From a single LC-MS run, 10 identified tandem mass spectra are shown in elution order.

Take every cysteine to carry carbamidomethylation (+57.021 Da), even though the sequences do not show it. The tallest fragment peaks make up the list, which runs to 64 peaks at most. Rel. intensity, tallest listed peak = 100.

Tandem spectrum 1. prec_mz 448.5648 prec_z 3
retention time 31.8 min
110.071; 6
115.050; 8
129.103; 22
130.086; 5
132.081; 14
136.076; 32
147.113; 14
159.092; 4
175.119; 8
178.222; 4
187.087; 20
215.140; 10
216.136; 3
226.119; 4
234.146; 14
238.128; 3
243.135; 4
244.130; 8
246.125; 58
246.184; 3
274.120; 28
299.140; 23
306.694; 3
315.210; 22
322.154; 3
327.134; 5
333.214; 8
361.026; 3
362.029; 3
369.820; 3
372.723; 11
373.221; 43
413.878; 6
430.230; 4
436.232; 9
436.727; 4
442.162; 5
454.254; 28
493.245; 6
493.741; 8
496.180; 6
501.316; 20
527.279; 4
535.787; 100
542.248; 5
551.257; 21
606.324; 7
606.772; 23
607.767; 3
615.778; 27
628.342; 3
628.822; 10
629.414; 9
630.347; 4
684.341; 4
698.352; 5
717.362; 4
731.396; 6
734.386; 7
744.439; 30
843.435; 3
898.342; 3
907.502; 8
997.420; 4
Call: SWYYDKKPTR
Assignment confidence: 0.99
Alternatives: none
Mass error: +4.2 ppm; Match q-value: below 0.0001
Ion assignments:
m/z 136.076: Imm-Y
m/z 159.092: Imm-W
m/z 175.119: y1
m/z 216.136: int. DK-CO
m/z 244.130: int. DK
m/z 246.125: a2
m/z 274.120: b2
m/z 299.140: int. YY-CO
m/z 306.694: y5-NH3^2
m/z 315.210: y5^2
m/z 327.134: int. YY
m/z 372.723: y6^2
m/z 373.221: y3
m/z 442.162: int. YYD
m/z 454.254: y7^2
m/z 501.316: y4
m/z 527.279: y8-NH3^2
m/z 535.787: y8^2
m/z 628.822: y9^2
m/z 629.414: y5
m/z 744.439: y6
m/z 907.502: y7

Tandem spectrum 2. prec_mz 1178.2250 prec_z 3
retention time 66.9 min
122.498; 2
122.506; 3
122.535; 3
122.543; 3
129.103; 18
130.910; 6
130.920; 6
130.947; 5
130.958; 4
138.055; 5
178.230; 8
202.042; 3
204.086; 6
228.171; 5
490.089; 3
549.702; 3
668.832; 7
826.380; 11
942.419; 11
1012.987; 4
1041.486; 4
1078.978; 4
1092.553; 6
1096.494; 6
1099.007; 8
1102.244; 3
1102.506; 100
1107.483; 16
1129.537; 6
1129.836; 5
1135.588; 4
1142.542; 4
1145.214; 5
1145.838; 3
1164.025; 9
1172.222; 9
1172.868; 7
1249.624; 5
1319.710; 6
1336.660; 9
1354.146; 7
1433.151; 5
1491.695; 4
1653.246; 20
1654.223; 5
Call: VKPTELCAGHLIGGTDSCQGDSGGPLVCFEKDK
Assignment confidence: 0.90
Alternatives: none
Mass error: +2.8 ppm; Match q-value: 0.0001
Ion assignments:
m/z 129.103: y1-H2O
m/z 228.171: b2
m/z 668.832: y12^2
m/z 826.380: y6
m/z 942.419: y17^2
m/z 1012.987: b19^2
m/z 1041.486: b20^2
m/z 1078.978: y20^2
m/z 1099.007: b21^2
m/z 1102.506: y31^3
m/z 1107.483: y21^2
m/z 1135.588: y9
m/z 1142.542: b22^2
m/z 1164.025: y22^2
m/z 1172.222: precursor-H2O^3
m/z 1249.624: y11
m/z 1319.710: b12
m/z 1336.660: y12
m/z 1354.146: b27^2
m/z 1433.151: y27^2
m/z 1491.695: y14-NH3
m/z 1653.246: y31^2

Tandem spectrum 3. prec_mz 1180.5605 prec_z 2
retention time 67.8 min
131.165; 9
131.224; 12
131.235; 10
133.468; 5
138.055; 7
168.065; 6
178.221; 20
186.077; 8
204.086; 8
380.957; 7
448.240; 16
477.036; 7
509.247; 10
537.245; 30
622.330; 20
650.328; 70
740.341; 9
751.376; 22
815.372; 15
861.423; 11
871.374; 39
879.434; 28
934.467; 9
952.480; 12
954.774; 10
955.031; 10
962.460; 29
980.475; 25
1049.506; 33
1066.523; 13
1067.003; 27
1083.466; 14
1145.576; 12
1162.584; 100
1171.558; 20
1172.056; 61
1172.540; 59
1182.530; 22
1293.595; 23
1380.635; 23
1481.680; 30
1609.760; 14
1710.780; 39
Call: LDGNHITQTSLPPDMYECLR
Assignment confidence: 0.99
Alternatives: none
Mass error: +5.4 ppm; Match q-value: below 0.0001
Ion assignments:
m/z 448.240: y3
m/z 509.247: a5
m/z 537.245: b5
m/z 622.330: a6
m/z 650.328: b6
m/z 740.341: y5
m/z 751.376: b7
m/z 861.423: b8-H2O
m/z 871.374: y6
m/z 879.434: b8
m/z 962.460: b9-H2O
m/z 980.475: b9
m/z 1049.506: b10-H2O
m/z 1083.466: y8
m/z 1162.584: b11-H2O
m/z 1171.558: precursor-H2O^2
m/z 1172.056: precursor-NH3^2
m/z 1293.595: y10
m/z 1380.635: y11
m/z 1481.680: y12
m/z 1609.760: y13
m/z 1710.780: y14

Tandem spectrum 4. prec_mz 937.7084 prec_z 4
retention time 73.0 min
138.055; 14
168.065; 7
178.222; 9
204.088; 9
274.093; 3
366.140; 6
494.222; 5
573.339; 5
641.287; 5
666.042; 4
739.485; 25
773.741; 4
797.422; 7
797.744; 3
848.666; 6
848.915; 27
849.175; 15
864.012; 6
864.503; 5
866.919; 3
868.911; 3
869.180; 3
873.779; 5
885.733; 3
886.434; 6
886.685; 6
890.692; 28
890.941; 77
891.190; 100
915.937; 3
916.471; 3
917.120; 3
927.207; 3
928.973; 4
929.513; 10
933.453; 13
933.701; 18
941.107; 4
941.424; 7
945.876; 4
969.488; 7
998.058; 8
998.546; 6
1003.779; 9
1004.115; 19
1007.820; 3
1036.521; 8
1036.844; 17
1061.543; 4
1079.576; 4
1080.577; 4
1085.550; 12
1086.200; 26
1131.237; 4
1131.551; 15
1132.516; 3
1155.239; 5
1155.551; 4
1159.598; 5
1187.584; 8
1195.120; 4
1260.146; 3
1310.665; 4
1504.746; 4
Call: GMPAHFSDSAQTEACYHMLSRPQPPPDPLLLQR
Assignment confidence: 0.90
Alternatives: none
Mass error: +7.7 ppm; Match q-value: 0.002
Ion assignments:
m/z 494.222: b5
m/z 573.339: y10^2
m/z 641.287: b6
m/z 739.485: y6
m/z 864.012: y15^2
m/z 873.779: y22^3
m/z 890.692: y31^4
m/z 890.941: y31^4 iso1
m/z 891.190: y31^4 iso2
m/z 916.471: y23^3
m/z 929.513: y16^2
m/z 933.453: precursor-NH3^4
m/z 933.701: precursor-NH3^4 iso1
m/z 945.876: b17^2
m/z 998.058: y17^2
m/z 1003.779: b27^3
m/z 1004.115: b27^3 iso1
m/z 1036.521: y27^3
m/z 1079.576: y18^2
m/z 1085.550: y28^3
m/z 1131.237: y29^3
m/z 1159.598: y19^2
m/z 1195.120: y20^2

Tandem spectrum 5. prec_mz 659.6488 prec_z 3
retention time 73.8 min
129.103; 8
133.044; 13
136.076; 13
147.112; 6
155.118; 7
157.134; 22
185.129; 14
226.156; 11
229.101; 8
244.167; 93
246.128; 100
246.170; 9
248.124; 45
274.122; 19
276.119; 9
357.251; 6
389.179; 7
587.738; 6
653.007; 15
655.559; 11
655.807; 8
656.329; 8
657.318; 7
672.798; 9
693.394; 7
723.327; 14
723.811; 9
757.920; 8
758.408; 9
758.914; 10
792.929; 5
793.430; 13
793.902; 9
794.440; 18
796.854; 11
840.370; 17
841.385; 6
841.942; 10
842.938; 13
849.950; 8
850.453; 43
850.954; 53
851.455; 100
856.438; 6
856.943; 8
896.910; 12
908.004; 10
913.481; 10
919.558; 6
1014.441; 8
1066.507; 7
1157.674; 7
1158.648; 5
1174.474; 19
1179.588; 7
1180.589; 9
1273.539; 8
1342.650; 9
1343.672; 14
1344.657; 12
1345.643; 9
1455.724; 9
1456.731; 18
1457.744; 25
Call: ALLSFTAVCQDDGTWHR
Assignment confidence: 0.90
Alternatives: none
Mass error: +1.8 ppm; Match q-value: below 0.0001
Ion assignments:
m/z 133.044: Imm-C(cam)
m/z 157.134: a2
m/z 185.129: b2
m/z 587.738: y9^2
m/z 656.329: y5
m/z 672.798: y11^2
m/z 796.854: y13^2
m/z 840.370: y14^2
m/z 896.910: y15^2
m/z 1014.441: y8
m/z 1174.474: y9
m/z 1273.539: y10

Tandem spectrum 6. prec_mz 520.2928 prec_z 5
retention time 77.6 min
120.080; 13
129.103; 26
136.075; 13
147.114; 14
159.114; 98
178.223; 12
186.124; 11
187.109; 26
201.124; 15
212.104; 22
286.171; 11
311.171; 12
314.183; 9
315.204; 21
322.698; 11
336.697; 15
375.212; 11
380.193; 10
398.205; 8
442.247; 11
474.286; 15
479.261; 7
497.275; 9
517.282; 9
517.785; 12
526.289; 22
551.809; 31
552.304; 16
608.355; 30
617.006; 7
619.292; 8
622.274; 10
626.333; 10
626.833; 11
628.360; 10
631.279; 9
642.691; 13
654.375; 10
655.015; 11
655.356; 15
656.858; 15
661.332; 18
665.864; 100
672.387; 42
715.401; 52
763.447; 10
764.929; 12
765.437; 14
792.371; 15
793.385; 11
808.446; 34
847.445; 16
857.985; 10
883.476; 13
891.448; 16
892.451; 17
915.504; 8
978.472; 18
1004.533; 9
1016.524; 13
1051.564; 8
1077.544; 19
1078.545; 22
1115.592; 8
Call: AFRVPTPNVSVVDLTCRLEKPAK
Assignment confidence: 0.99
Alternatives: none
Mass error: +4.5 ppm; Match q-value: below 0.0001
Ion assignments:
m/z 120.080: Imm-F
m/z 129.103: y1-H2O
m/z 147.114: y1
m/z 159.114: int. VS-CO
m/z 187.109: int. VS
m/z 201.124: y2-NH3
m/z 212.104: int. PN
m/z 286.171: b5^2
m/z 311.171: int. PNV
m/z 315.204: y3
m/z 336.697: b6^2
m/z 375.212: b3
m/z 398.205: int. PNVS
m/z 442.247: b8^2
m/z 474.286: b4
m/z 497.275: int. PNVSV
m/z 526.289: b10-H2O^2
m/z 551.809: y9^2
m/z 608.355: y10^2
m/z 642.691: y17^3
m/z 654.375: b6-H2O
m/z 655.356: b6-NH3
m/z 656.858: y11-H2O^2
m/z 665.864: y11^2
m/z 672.387: b6
m/z 715.401: y12^2
m/z 764.929: y13^2
m/z 765.437: y13^2 iso1
m/z 808.446: y14^2
m/z 857.985: y15^2
m/z 883.476: b8
m/z 1051.564: b10-H2O

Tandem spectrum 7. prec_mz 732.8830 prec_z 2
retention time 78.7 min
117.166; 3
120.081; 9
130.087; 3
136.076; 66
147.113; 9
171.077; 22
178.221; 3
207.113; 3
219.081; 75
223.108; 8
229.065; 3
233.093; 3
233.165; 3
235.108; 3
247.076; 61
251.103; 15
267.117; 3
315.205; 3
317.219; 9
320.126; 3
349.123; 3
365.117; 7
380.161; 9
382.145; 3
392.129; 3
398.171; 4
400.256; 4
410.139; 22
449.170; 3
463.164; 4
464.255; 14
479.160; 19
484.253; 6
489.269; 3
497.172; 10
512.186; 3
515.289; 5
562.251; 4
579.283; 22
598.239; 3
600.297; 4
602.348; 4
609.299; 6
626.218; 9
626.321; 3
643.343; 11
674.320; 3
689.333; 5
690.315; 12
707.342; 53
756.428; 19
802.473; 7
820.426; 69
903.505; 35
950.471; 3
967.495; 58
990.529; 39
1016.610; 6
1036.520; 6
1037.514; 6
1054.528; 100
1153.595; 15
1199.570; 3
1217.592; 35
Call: FGDELTSILSSPAK
Assignment confidence: 0.90
Alternatives: none
Mass error: +0.5 ppm; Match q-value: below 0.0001
Ion assignments:
m/z 120.081: Imm-F
m/z 130.087: y1-NH3
m/z 147.113: y1
m/z 315.205: y3
m/z 320.126: b3
m/z 449.170: b4
m/z 489.269: y5
m/z 562.251: b5
m/z 602.348: y6
m/z 802.473: y8
m/z 903.505: y9
m/z 1016.610: y10
Further peaks fit a co-eluting peptide: DMYSFLQDM[Oxidation]GLK [z=2] - b2 247.076, y3 317.219, b3 410.139, y4 464.255, b4 497.172, y5 579.283, y6 707.342, y7 820.426, y8 967.495, y9 1054.528, y10 1217.592

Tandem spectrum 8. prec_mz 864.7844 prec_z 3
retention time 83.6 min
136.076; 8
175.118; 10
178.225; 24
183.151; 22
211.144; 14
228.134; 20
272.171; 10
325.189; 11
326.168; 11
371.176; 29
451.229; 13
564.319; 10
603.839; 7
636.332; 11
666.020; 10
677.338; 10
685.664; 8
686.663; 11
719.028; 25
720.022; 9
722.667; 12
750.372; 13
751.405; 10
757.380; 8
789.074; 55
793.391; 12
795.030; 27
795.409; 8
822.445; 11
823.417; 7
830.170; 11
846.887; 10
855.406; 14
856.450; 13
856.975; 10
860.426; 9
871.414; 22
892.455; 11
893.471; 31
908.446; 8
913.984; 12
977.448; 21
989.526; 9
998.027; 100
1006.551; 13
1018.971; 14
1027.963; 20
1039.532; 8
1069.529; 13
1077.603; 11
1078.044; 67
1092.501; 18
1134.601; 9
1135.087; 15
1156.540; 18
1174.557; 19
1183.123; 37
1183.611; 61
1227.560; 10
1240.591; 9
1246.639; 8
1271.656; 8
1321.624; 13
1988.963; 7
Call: INPICPADLVIDHSIQVDFNRR
Assignment confidence: 0.90
Alternatives: none
Mass error: +1.4 ppm; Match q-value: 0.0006
Ion assignments:
m/z 175.118: y1
m/z 228.134: b2
m/z 325.189: b3
m/z 371.176: int. PIC
m/z 636.332: y10^2
m/z 677.338: b6-H2O
m/z 789.074: y20^3
m/z 856.450: y14^2
m/z 913.984: y15^2
m/z 989.526: y17-NH3^2
m/z 998.027: y17^2
m/z 1069.529: y18-NH3^2
m/z 1078.044: y18^2
m/z 1134.601: y9
m/z 1183.123: y20^2
m/z 1271.656: y10

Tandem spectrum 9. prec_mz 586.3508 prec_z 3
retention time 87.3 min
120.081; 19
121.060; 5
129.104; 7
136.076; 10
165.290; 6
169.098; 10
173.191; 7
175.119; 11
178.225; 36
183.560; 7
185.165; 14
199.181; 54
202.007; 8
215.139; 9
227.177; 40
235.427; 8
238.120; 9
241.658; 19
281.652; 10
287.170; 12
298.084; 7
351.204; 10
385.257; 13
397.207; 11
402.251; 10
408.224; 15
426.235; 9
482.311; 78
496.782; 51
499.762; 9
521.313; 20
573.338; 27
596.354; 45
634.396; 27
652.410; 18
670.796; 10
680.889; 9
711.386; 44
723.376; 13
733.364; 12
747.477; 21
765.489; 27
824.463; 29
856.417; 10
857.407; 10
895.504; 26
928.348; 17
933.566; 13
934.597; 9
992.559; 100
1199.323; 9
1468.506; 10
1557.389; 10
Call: ILLGPGTLPALDNPPIR
Assignment confidence: 0.99
Alternatives: none
Mass error: +3.3 ppm; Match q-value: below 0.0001
Ion assignments:
m/z 169.098: int. PA
m/z 175.119: y1
m/z 199.181: a2
m/z 215.139: int. TL
m/z 227.177: b2
m/z 241.658: y4^2
m/z 385.257: y3
m/z 397.207: int. PALD
m/z 482.311: y4
m/z 496.782: y9^2
m/z 596.354: y5
m/z 634.396: b7-H2O
m/z 652.410: b7
m/z 680.889: y13^2
m/z 711.386: y6
m/z 747.477: b8-H2O
m/z 765.489: b8
m/z 824.463: y7
m/z 895.504: y8
m/z 933.566: b10
m/z 992.559: y9

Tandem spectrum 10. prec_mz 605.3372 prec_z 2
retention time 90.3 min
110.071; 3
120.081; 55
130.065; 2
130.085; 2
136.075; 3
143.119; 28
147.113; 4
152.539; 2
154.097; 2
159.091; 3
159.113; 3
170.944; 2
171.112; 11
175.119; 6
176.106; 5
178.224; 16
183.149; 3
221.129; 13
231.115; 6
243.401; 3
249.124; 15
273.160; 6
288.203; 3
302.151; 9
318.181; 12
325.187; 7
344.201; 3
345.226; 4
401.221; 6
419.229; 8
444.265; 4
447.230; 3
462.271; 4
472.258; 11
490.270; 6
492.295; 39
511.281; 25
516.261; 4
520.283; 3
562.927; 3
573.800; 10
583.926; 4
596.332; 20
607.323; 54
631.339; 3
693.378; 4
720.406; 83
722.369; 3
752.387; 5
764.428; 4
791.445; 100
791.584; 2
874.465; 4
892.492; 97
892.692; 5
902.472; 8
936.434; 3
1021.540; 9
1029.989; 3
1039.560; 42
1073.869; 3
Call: GLFTAIDFGLR
Assignment confidence: 0.99
Alternatives: none
Mass error: +3.7 ppm; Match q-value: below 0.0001
Ion assignments:
m/z 120.081: Imm-F
m/z 143.119: a2
m/z 171.112: b2
m/z 175.119: y1
m/z 221.129: int. FT-CO
m/z 231.115: int. FT-H2O
m/z 249.124: int. FT
m/z 288.203: y2
m/z 318.181: b3
m/z 345.226: y3
m/z 401.221: b4-H2O
m/z 419.229: b4
m/z 462.271: a5
m/z 472.258: b5-H2O
m/z 490.270: b5
m/z 492.295: y4
m/z 511.281: y9-H2O^2
m/z 520.283: y9^2
m/z 596.332: precursor-H2O^2
m/z 607.323: y5
m/z 720.406: y6
m/z 791.445: y7
m/z 892.492: y8
m/z 1021.540: y9-H2O
m/z 1039.560: y9

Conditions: The protease here was trypsin. Run on Orbitrap Fusion Lumos, fragmented with HCD.